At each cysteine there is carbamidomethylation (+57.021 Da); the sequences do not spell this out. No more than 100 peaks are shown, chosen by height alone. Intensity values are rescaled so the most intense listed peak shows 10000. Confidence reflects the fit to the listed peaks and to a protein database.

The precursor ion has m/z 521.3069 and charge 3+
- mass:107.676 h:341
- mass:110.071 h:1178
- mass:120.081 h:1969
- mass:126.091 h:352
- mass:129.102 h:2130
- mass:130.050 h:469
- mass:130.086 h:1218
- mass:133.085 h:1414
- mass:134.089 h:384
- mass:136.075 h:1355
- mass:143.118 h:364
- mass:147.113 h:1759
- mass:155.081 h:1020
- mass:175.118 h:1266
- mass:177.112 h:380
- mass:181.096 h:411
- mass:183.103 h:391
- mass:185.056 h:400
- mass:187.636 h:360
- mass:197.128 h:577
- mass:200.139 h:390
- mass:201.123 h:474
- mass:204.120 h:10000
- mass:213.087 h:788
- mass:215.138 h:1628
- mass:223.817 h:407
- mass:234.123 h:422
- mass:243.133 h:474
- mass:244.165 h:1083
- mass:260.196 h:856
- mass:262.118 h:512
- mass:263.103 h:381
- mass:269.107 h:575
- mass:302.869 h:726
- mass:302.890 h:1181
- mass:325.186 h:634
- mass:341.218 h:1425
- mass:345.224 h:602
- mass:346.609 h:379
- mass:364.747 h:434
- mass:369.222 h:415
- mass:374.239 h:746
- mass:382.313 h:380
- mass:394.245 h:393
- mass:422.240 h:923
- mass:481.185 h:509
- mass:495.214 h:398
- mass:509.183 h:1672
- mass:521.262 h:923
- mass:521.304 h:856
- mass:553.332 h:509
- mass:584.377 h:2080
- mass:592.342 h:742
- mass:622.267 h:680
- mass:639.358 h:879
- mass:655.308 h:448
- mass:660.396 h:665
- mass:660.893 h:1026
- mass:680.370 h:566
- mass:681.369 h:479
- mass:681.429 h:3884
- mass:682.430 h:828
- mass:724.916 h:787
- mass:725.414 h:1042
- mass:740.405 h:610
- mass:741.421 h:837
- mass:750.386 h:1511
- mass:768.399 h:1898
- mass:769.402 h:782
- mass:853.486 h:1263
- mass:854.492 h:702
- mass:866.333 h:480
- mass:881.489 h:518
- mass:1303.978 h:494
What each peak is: 147.113 y1, 260.196 y2, 374.239 y3, 244.165 y4²⁺, 584.377 y5, 681.429 y6, 341.218 y6²⁺, 660.396 y13²⁺, 724.916 y14²⁺, 243.133 b2, 768.399 b8, 881.489 b9, 129.102 y1-H2O, 130.086 y1-NH3, 750.386 b8-H2O, 215.138 a2, 740.405 a8, 853.486 a9, 521.304 precursor³⁺, 325.186 int(PLN), 422.240 int(PPLN), 660.893 y13²⁺ 13C, 682.430 y6 13C, 725.414 y14²⁺ 13C, 769.402 b8 13C, 854.492 a9 13C
Candidate peptides: {"IEGRPGASLPPLNLK": "99%"}
Molecular formula: C70H120N20O20
Bond coverage: 9 of 14
Neutral mass: 1560.899 Da
Stretches of unproven order: G3-S8

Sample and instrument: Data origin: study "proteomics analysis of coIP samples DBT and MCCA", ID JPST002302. The sample was prepared from Mus musculus. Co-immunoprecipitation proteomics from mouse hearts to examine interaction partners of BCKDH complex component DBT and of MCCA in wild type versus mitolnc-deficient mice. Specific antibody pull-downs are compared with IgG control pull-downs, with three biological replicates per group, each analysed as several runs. Sample conditions: treatment: IgG control pull-down. The enzyme used for digestion was trypsin. Instrument and fragmentation method: Q Exactive, HCD.